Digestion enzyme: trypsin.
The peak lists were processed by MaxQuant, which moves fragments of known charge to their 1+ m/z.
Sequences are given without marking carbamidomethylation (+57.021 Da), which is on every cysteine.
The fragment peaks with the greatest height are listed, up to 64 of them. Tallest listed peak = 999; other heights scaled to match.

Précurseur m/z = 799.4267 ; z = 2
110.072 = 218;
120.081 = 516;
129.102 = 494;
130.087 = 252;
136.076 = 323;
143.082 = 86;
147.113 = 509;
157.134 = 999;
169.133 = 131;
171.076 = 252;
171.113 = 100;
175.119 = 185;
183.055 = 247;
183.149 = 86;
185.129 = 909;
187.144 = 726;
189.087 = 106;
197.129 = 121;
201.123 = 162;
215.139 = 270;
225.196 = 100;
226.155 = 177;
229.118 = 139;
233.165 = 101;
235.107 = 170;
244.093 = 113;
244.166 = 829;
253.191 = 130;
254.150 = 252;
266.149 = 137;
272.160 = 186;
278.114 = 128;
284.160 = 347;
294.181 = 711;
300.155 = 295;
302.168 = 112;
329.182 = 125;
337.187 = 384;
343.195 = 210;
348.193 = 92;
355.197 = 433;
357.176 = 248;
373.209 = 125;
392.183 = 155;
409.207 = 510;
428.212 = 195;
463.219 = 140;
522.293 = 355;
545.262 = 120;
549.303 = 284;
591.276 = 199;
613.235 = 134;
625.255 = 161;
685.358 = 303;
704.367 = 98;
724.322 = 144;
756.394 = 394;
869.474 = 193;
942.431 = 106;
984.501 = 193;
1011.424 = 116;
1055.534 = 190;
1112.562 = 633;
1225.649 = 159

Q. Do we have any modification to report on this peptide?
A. Negative.

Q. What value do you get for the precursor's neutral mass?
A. In daltons, 1596.839, from (m/z − 1.00728) × 2.

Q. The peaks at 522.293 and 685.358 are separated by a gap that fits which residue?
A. Peak-to-peak difference 163.065; matches tyrosine (Y), residue mass 163.063.

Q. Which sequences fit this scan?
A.
  ALSTLGADIAYIDFK, 0.99

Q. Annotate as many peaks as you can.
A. 157.134 (a2), 185.129 (b2), 244.166 (a3), 187.144 (internal TL-CO), 294.181 (y2), 1112.562 (y10), 120.081 (F immonium), 409.207 (y3), 147.113 (y1), 129.102 (y1-H2O), 355.197 (b4-H2O), 756.394 (y6), 522.293 (y4), 136.076 (Y immonium), 685.358 (y5), 300.155 (internal ADI), 215.139 (internal TL), 130.087 (y1-NH3), 171.076 (internal ST-H2O), 254.150 (b3-H2O), 357.176 (internal LGAD), 343.195 (internal TLGA), 869.474 (y7), 984.501 (y8), 1055.534 (y9), 272.160 (b3), 235.107 (internal AY), 201.123 (internal LS), 1225.649 (y11), 392.183 (y3-NH3), 463.219 (internal DIAY), 229.118 (internal DI), 373.209 (b4), 197.129 (internal TL-H2O), 244.093 (internal GAD), 189.087 (internal ST), 171.113 (internal LG), 348.193 (internal IAY)

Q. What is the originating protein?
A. La protein homolog (LOC118273541, A0A2H1VAV5, Spodoptera frugiperda), residues 266 to 280.

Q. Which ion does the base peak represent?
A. m/z 157.134 corresponds to a2, i.e. the first 2 residues (AL), charge 1+, minus CO.